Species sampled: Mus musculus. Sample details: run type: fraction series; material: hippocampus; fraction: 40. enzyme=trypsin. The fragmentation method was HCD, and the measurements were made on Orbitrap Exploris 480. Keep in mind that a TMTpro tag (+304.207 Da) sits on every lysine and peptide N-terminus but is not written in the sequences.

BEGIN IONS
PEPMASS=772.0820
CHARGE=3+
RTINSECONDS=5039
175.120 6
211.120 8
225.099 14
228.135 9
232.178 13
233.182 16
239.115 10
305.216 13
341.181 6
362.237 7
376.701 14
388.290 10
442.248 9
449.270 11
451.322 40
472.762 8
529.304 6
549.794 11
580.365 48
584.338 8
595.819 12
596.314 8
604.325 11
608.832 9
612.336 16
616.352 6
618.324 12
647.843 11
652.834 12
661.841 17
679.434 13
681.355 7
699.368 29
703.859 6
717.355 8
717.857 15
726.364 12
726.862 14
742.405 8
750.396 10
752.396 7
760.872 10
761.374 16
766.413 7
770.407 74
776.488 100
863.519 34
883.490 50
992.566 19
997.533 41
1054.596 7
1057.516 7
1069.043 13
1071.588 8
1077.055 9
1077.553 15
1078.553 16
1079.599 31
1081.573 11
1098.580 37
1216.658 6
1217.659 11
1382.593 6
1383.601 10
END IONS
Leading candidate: GSYSALNTHSESPVEK
ID confidence: 99%
Also possible: none in contention
Modifications: only the fixed ones
Molecular formula: C88[13C]14H162N22[15N]4O34
Theoretical neutral mass: 2313.2098 Da
Error: +6.2 ppm
Intensity explained: 72%
Bond coverage: 15 of 15
From protein: Protein RRP5 homolog (Pdcd11, Q6NS46)
Residues: 1138-1153
Neutral mass: 2313.224 Da
Residues whose order the peaks leave open: none
Fragment matches:
- y4, 776.49
- b5, 770.41
- b6, 883.49
- y2, 580.37
- b7, 997.53
- y1, 451.32
- b8, 1098.58
- y5, 863.52
- y7, 1079.60
- b4, 699.37
- y6, 992.57
- b10(2+), 661.84
- b3, 612.34
- b12-H2O(2+) M+1, 761.37
- b11(2+) M+1, 726.86
- int(HS), 225.10
- tag ion, 305.22
- y3, 679.43
- b11(2+), 726.36
- b10-H2O(2+), 652.83
- b9(2+), 618.32
- b2, 449.27
- b12-H2O(2+), 760.87
- int(TH), 239.12
- int(LN), 228.14
- y8(2+), 608.83
- a5, 742.41
- int(TH-CO), 211.12
- a3, 584.34
- b11-H2O(2+), 717.36
- precursor-NH3(3+), 766.41
- b4-H2O, 681.36
- b1, 362.24
- b5-H2O, 752.40
- y8, 1216.66